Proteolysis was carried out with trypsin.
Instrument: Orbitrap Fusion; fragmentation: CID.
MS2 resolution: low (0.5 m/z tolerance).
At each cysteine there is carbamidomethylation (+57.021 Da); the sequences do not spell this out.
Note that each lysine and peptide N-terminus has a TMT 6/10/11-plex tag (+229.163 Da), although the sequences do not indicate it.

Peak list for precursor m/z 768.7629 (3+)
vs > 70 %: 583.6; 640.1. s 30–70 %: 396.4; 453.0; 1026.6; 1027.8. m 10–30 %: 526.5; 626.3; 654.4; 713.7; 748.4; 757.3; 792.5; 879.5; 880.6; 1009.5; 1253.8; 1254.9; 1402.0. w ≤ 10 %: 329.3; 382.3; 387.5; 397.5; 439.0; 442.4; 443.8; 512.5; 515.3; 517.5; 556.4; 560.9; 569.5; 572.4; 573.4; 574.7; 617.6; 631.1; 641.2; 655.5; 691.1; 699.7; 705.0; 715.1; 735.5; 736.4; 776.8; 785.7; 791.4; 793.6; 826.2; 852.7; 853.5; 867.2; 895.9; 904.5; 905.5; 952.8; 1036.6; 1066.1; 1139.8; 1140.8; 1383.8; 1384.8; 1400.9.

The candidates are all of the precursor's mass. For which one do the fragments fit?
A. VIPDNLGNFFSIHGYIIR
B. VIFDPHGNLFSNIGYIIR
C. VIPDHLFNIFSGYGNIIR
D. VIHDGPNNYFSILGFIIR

Result: C, VIPDHLFNIFSGYGNIIR.

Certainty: 99%
Explained peaks:
b1: 329.3
b5++: 396.4
b2: 442.4
b6++: 453.0
y4: 515.3
b7++: 526.5
y5: 572.4
y5 isotope: 573.4
b8++: 583.6
b9++: 640.1
b4: 654.4
b4 isotope: 655.5
b10++: 713.7
y6: 735.5
y6 isotope: 736.4
b11++ or y13++: 757.3
b5: 791.4
y7: 792.5
y7 isotope: 793.6
y14++: 826.2
b13++: 867.2
y8: 879.5
y8 isotope: 880.6
b6: 904.5
b15++: 952.8
b16++ or y9-NH3: 1009.5
y9: 1026.6
y9 isotope: 1027.8
y10: 1139.8
y11: 1253.8
y12: 1400.9